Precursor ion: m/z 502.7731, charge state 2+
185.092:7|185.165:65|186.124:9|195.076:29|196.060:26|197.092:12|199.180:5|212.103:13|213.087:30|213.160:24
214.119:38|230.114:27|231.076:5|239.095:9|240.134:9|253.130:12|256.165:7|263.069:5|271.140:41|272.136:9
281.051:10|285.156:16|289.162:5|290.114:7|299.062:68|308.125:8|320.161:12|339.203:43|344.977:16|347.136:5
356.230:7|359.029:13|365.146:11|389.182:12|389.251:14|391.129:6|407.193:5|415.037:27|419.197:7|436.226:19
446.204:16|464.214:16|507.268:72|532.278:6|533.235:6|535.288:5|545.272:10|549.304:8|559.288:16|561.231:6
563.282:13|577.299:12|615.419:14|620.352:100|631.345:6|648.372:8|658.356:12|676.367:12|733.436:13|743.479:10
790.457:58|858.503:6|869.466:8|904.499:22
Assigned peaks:
ion	m/z
y2	230.114
b2	213.160
b6	577.299
b7	676.367
y2-H2O	212.103
y2-NH3	213.087
b4-H2O	339.203
b6-H2O	559.288
b7-H2O	658.356
a2	185.165
a6	549.304
a7	648.372
int GVV	256.165
int GSY-H2O	290.114
int GSY	308.125
int YGV	320.161
int GSYG	365.146
int SYGV	407.193
Call: VLGSYGVVNP (high)
Elemental formula: C46H73N11O14
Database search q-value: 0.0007
Source protein: Prephenate dehydratase (pheA, Q8KBW6)
Precursor neutral mass: 1003.532 Da
Residues the ladder does not order: V1-L2, G3-G6, N9-P10
Apparently also in the isolation window: VNGLIAFNR/2 at m/z 502.29, with b2 214.119, b3 271.140, y2 289.162, y4 507.268, y5 620.352, y6 733.436, y7 790.457, y8 904.499

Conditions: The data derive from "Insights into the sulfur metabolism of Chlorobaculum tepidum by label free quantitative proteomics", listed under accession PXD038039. Species: Chlorobaculum tepidum TLS. Sample conditions: material: whole cell lysate; time: 40 hours post incubation. Protein digestion was performed with trypsin. Precursors were fragmented using HCD.